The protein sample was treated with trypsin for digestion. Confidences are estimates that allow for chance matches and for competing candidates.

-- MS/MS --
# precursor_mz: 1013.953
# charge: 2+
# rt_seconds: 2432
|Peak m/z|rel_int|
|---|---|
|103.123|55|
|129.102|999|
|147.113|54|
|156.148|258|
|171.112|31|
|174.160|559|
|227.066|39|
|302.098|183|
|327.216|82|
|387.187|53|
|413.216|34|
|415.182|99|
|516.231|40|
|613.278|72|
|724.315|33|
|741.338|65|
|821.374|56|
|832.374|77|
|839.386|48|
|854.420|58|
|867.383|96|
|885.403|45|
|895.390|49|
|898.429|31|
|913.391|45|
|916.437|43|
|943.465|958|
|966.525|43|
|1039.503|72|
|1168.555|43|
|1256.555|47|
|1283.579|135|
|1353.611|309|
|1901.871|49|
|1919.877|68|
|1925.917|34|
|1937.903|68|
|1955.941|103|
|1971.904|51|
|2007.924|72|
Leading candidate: [Acetyl]-SDGITDIDEGQIQSTYDK - fairly high
Modified residues: acetylation on the N-terminus
Calculated mass: 2025.9015 Da
Backbone bonds with an ion: 10 of 17
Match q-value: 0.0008
Order not fixed by the main ion series: S1-G3, D6-I7, G10-Q11, S14-D17
Assignments:
129.10: y1-H2O
302.10: b3
1283.58: y11
415.18: b4
613.28: y5
1039.50: y9
741.34: y6
854.42: y7
147.11: y1
387.19: a4
1168.56: y10
516.23: b5
227.07: b2-H2O
724.32: y6-NH3